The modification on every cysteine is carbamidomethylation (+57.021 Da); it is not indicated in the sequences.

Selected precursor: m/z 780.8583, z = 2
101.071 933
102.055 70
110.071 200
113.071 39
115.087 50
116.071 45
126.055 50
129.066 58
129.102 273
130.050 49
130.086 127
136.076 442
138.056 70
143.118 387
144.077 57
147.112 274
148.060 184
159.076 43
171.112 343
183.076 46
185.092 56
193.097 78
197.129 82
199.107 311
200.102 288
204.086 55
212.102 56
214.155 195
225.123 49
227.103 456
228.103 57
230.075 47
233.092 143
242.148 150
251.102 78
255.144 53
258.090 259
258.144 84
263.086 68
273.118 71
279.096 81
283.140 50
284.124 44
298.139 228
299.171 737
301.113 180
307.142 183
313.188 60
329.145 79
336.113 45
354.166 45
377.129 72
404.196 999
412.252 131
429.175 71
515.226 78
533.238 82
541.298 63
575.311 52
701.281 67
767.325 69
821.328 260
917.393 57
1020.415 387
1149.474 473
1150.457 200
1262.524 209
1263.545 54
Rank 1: VAQLEAQCQEPCK
Posterior probability: 0.99
Mods: only the fixed ones | Formula: C63H105N19O23S2 | Calculated mass: 1559.7072 Da | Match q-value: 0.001 | From protein: Fibrinogen gamma chain (FGG, P02679) | Residues: 154-166 | Species: Homo sapiens | Measured neutral mass: 1559.702 Da
Peak assignments:
101.071  imm Q
102.055  imm E
129.102  y1-H2O
130.086  y1-NH3
143.118  a2
147.112  y1
171.112  b2
299.171  b3
307.142  y2
313.188  internal-AQL
329.145  internal-EAQ
404.196  y3
412.252  b4
515.226  y4-H2O
533.238  y4
541.298  b5
821.328  y6
1020.415  y8
1149.474  y9

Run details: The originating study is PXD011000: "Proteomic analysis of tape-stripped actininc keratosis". Organism of origin: Homo sapiens. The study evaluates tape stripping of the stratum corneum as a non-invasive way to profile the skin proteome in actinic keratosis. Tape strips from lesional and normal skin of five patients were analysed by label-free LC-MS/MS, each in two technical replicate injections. Recorded for this sample: material: skin stratum corneum (tape strip); clinical group: actinic keratosis lesion. The digest was prepared with trypsin. Acquired on Q Exactive with HCD.